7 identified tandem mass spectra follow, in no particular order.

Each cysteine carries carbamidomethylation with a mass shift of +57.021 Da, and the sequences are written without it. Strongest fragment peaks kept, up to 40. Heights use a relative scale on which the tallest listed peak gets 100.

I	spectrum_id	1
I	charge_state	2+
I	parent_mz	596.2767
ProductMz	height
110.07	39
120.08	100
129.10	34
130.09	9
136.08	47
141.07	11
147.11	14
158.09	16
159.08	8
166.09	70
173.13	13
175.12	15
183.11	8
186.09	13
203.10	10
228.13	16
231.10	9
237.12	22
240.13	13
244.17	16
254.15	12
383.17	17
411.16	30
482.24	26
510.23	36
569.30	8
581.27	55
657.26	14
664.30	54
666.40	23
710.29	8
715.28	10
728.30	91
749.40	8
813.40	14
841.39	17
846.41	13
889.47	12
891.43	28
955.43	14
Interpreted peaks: 110.07 immonium H, 120.08 immonium F, 141.07 b2-H2O, 158.09 internal-NA-CO, 159.08 b2, 166.09 y1, 186.09 internal-NA, 228.13 internal-LN, 237.12 y2, 383.17 a4, 411.16 b4, 482.24 a5, 510.23 b5, 581.27 b6, 664.30 b7-CH4SO, 710.29 b7-H2O, 728.30 b7, 813.40 a8, 841.39 b8, 891.43 b9-CH4SO, 955.43 b9
Rank 1: ASDHVAM(ox)LNAF, probability 99%
Formula: C51H78N14O17S; Precursor mass error: -0.1 ppm; Peptide ends: one end was not made by the enzyme

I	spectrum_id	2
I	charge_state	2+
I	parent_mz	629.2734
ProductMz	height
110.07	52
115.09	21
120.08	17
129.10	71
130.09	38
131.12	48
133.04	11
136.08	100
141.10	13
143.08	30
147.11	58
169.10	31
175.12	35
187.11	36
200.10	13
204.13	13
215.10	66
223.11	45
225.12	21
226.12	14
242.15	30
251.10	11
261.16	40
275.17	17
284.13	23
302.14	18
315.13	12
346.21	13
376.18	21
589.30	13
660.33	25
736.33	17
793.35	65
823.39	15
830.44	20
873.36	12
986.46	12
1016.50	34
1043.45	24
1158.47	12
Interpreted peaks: 129.10 y1-H2O, 130.09 y1-NH3, 133.04 immonium C(cam), 136.08 immonium Y, 147.11 y1, 187.11 a2, 215.10 b2, 223.11 internal-SY-CO, 251.10 internal-SY, 261.16 y2, 284.13 b3-H2O, 302.14 b3, 376.18 y3, 736.33 y6, 793.35 y7, 1043.45 y9, 1158.47 y10
Rank 1: VDSYGSCLN(deam)NK, probability 90%; alternatively VDSYGSCLNN(deam)K, probability 10%
The doubt is over which residue is modified.
Formula: C51H80N14O21S; Precursor mass error: -1.6 ppm

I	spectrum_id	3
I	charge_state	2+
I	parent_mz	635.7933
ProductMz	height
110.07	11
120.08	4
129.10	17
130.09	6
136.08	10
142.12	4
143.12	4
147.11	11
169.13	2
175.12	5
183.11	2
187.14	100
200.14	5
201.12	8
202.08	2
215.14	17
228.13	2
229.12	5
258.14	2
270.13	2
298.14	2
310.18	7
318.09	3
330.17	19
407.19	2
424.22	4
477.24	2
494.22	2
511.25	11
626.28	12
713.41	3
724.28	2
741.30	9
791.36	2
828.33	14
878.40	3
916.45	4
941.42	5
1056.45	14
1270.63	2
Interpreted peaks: 129.10 y1-H2O, 130.09 y1-NH3, 136.08 immonium Y, 147.11 y1, 183.11 internal-LS-H2O, 187.14 a2, 201.12 internal-LS, 202.08 internal-SN, 215.14 b2, 229.12 internal-ID, 310.18 y2, 318.09 internal-SN(deam)D, 330.17 b3, 407.19 y3-NH3, 424.22 y3, 494.22 y4-NH3, 511.25 y4, 626.28 y5, 724.28 y6-NH3, 741.30 y6, 828.33 y7, 941.42 y8, 1056.45 y9
Rank 1: TIDLSN(deam)DSNYK, probability 99%
Formula: C53H83N13O23; Precursor mass error: -0.3 ppm

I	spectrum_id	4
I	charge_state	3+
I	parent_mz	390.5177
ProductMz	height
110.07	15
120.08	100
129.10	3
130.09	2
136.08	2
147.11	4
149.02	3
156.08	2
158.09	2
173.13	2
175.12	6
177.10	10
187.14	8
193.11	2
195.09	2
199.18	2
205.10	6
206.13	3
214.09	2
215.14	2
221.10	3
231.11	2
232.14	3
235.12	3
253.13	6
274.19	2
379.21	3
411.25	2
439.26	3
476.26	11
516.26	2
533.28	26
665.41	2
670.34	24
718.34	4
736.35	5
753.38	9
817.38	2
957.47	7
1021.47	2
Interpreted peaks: 110.07 immonium H, 120.08 immonium F, 158.09 y1-NH3, 175.12 y1, 177.10 a2, 195.09 internal-HG, 205.10 b2, 232.14 y2, 379.21 y3, 476.26 y4, 516.26 y5-NH3, 533.28 y5, 670.34 y6, 753.38 y7-CH4SO, 817.38 y7, 957.47 y9-CH4SO, 1021.47 y9
Rank 1: FGFM(ox)HGPFGR picked at isotope +1, probability 99%
Formula: C55H73N15O12S; Source protein: SFRICE_023742 (SFRICE_023742, A0A2H1VN47)

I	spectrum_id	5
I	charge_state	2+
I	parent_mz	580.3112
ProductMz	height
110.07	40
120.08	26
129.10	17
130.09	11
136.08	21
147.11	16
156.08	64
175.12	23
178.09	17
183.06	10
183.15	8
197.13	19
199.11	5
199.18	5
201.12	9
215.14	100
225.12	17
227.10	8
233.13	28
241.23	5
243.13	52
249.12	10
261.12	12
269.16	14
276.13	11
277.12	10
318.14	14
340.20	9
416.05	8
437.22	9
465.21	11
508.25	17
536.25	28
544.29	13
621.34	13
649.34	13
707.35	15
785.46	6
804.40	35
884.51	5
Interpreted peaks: 110.07 immonium H, 120.08 immonium F, 136.08 immonium Y, 156.08 y1, 215.14 a2, 225.12 b2-H2O, 233.13 internal-PY-CO, 243.13 b2, 261.12 internal-PY, 269.16 y2, 276.13 internal-GFA, 318.14 internal-PYG, 340.20 y3, 465.21 internal-PYGF, 536.25 internal-PYGFA, 544.29 y5, 649.34 internal-PYGFAI, 707.35 y6, 804.40 y7
Rank 1: ELLPYGFAIH, probability 99%
Formula: C57H82N12O14; Precursor mass error: +0.4 ppm; Peptide ends: one end was not made by the enzyme

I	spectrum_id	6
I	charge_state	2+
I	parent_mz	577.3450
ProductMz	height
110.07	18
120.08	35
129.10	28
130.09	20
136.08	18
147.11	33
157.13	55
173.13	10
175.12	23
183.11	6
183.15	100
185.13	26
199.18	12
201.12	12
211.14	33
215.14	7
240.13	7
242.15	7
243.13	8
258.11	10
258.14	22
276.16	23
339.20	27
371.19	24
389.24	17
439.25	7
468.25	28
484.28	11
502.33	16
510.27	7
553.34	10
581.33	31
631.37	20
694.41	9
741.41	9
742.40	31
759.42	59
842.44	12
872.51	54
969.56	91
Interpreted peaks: 129.10 y1-H2O, 130.09 y1-NH3, 147.11 y1, 157.13 a2, 183.15 internal-PL-CO, 185.13 b2, 211.14 internal-PL, 215.14 internal-EL-CO, 242.15 internal-LQ, 243.13 internal-EL, 258.11 internal-QE, 258.14 y2-H2O, 276.16 y2, 339.20 internal-PLQ, 371.19 internal-LQE, 389.24 y3, 468.25 internal-PLQE, 484.28 internal-LQEL, 502.33 y4, 581.33 internal-PLQEL, 631.37 y5, 694.41 internal-PLQELI, 741.41 y6-H2O, 742.40 y6-NH3, 759.42 y6, 872.51 y7, 969.56 y8
Rank 1: LAPLQELIEK, probability 99%
Formula: C53H92N12O16; Precursor mass error: +0.0 ppm; Peptide ends: one end was not made by the enzyme

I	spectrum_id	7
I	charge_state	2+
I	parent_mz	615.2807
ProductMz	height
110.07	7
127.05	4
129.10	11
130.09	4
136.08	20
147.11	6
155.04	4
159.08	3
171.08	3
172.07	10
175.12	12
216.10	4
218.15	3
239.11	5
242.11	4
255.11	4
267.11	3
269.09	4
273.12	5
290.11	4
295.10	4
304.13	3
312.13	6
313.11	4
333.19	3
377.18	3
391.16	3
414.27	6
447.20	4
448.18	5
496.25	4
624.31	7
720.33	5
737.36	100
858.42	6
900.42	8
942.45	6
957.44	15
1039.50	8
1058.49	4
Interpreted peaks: 136.08 immonium Y, 155.04 b2-NH3, 159.08 internal-TG, 171.08 internal-P(ox)G, 172.07 b2, 175.12 y1, 216.10 internal-NT, 242.11 internal-P(ox)GA, 255.11 b3-H2O, 273.12 b3, 312.13 b4-H2O, 313.11 b4-NH3, 333.19 y3, 391.16 internal-GYP(ox)G, 496.25 y4, 624.31 y6, 720.33 y7-NH3, 737.36 y7, 900.42 y8, 957.44 y9, 1058.49 y10
Rank 1: GNTGYP(ox)GAYGTR, probability 90%
Formula: C52H76N16O19; Precursor mass error: -0.3 ppm; Source protein: Collagen alpha-1(IV) chain (LOC118273020, A0A9R0ENF3)

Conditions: Species in the dataset: Spodoptera frugiperda and Trichoplusia ni. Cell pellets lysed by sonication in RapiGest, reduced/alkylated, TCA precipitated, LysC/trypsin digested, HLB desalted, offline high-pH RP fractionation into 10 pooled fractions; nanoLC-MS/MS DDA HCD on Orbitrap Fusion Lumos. The protein sample was treated with trypsin for digestion. Where isotope peaks gave a fragment's charge, it was converted to its singly charged m/z.